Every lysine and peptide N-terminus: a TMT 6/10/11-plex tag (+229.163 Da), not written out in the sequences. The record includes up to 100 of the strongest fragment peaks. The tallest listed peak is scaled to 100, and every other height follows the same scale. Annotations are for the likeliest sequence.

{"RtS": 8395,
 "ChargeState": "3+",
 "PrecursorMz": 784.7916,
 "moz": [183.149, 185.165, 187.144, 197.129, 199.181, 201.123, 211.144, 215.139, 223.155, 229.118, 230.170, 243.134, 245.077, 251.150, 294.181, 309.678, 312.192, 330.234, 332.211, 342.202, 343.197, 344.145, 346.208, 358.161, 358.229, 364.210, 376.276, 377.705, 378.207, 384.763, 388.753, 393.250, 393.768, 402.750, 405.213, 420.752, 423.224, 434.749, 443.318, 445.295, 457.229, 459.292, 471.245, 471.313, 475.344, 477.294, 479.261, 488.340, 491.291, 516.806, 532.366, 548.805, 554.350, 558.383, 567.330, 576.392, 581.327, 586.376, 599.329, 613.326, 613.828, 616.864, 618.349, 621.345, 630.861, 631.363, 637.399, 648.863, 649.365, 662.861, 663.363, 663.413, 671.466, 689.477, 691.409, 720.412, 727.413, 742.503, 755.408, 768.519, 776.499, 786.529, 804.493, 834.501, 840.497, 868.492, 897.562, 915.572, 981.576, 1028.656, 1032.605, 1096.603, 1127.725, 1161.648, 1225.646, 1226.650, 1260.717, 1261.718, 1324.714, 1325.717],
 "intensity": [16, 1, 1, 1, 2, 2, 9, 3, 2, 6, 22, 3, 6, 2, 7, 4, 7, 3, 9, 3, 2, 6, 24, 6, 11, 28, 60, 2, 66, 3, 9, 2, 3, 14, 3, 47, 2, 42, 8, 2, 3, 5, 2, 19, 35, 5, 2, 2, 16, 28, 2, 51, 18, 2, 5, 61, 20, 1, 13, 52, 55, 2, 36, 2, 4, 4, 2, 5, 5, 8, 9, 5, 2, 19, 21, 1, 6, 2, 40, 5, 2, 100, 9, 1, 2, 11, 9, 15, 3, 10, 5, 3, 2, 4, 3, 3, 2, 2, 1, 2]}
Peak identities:
376.276: y(1) +K
475.344: y(2) +V
576.392: y(3) +T
689.477: y(4) +L
786.529: y(5) +P
393.768: y(5) 2+
915.572: y(6) +E
1028.656: y(7) +L
1127.725: y(8) +V
358.229: b(1) +Q
471.313: b(2) +I
618.349: b(3) +M(+15.99)
755.408: b(4) +H
378.207: b(4) 2+
868.492: b(5) +I
434.749: b(5) 2+
981.576: b(6) +I
491.291: b(6) 2+
1096.603: b(7) +D
548.805: b(7) 2+
1225.646: b(8) +E
613.326: b(8) 2+
1324.714: b(9) +V
662.861: b(9) 2+
558.383: y(3)-H2O
671.466: y(4)-H2O
768.519: y(5)-H2O
384.763: y(5)-H2O 2+
897.562: y(6)-H2O
554.350: b(3)-CH4SO
691.409: b(4)-CH4SO
804.493: b(5)-CH4SO
1032.605: b(7)-CH4SO
1161.648: b(8)-CH4SO
1260.717: b(9)-CH4SO
330.234: a(1)
443.318: a(2)
727.413: a(4)
840.497: a(5)
183.149: PL-CO internal
187.144: LT-CO internal
197.129: LT-H2O internal
201.123: TV internal
211.144: PL internal
215.139: LT internal
223.155: HI-CO internal
229.118: ID internal
243.134: LE internal
245.077: DE internal
251.150: HI internal
294.181: PLT-H2O internal
312.192: PLT internal
342.202: IID internal
344.145: DEV internal
358.161: IDE internal
457.229: IDEV internal
471.245: IIDE internal
479.261: HIID internal
230.170: whole tag
613.828: b(8) 2+ iso1
663.363: b(9) 2+ iso1
1226.650: b(8) iso1
1261.718: b(9)-CH4SO iso1
1325.717: b(9) iso1
Top hit: QIM(+15.99)HIIDEVLEPLTVK, probability 99%
PTMs: oxidation on M3
Molecular formula: C101[13C]8H184N22[15N]2O30S
Bond coverage: 15 of 15
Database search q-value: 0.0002
Source protein: Fasciclin-1 (Fas1, P10674)
Protein positions: 135-150
Species: Drosophila melanogaster
Neutral mass: 2351.353 Da
Stretches of unproven order: none

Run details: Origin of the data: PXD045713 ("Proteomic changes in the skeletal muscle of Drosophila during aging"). The sample was sourced from Drosophila melanogaster. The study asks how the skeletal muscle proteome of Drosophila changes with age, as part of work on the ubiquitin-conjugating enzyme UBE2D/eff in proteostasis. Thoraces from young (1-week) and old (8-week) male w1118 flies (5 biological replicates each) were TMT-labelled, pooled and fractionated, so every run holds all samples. Sample details: run type: fraction series; strain: w1118; material: thorax (skeletal muscle), male; mixed conditions: age 1 week and 8 weeks; fraction: 11. Proteolytic enzyme: trypsin. Note that the data were acquired on Orbitrap Fusion with HCD fragmentation.